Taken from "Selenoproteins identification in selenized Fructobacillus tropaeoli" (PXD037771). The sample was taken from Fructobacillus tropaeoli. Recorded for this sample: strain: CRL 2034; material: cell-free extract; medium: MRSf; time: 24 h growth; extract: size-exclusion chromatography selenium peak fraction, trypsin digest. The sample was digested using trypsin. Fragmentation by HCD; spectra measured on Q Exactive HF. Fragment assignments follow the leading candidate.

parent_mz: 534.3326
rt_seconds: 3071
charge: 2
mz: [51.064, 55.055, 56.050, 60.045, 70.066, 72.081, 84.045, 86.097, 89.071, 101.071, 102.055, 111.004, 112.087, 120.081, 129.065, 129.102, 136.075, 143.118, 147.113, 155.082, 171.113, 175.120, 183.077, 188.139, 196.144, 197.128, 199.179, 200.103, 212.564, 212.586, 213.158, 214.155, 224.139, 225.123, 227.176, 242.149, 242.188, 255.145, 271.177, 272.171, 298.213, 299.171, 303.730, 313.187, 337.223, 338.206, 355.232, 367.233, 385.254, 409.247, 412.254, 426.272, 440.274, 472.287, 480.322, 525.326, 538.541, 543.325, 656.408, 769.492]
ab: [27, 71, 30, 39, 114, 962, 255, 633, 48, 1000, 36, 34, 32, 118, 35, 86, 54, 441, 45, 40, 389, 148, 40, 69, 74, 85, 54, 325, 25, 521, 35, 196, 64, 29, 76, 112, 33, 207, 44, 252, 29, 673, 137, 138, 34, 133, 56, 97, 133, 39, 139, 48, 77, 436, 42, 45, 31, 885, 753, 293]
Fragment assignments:
| m/z | ion |
|---|---|
| 101.071 | immonium Q |
| 72.081 | immonium V |
| 543.325 | y5 |
| 656.408 | y6 |
| 299.171 | b3 |
| 86.097 | immonium L/I |
| 143.118 | a2 |
| 472.287 | y4 |
| 171.113 | b2 |
| 200.103 | int AQ |
| 769.492 | y7 |
| 84.045 | immonium Q-NH3 |
| 272.171 | y2 |
| 255.145 | y2-NH3 |
| 214.155 | int QL-CO |
| 175.120 | y1 |
| 412.254 | b4 |
| 313.187 | int AQL |
| 385.254 | y3 |
| 70.066 | immonium P |
| 242.149 | int QL |
| 440.274 | y8-H2O(2+) |
| 227.176 | int LL |
| 355.232 | int QLL |
| 199.179 | int LL-CO |
| 426.272 | int AQLL |
| 525.326 | p-H2O(2+) |
| 271.177 | a3 |
| 60.045 | immonium S |
| 112.087 | immonium R-NH3 |
| 298.213 | int LLA |
First choice: VAQLLASLPR
Estimated confidence: 0.99
Modified residues: none
Elemental formula: C48H86N14O13
Monoisotopic mass: 1066.6499 Da
Precursor error: +0.7 ppm
Matched intensity: 81%
Bond coverage: 8 of 9
Protein match: Type I restriction enzyme endonuclease subunit (R53137_KAKDMLNK_01138, A0ABM9MXR0)
Organism: Fructobacillus tropaeoli
Observed mass: 1066.651 Da
Residues whose order the peaks leave open: V1-A2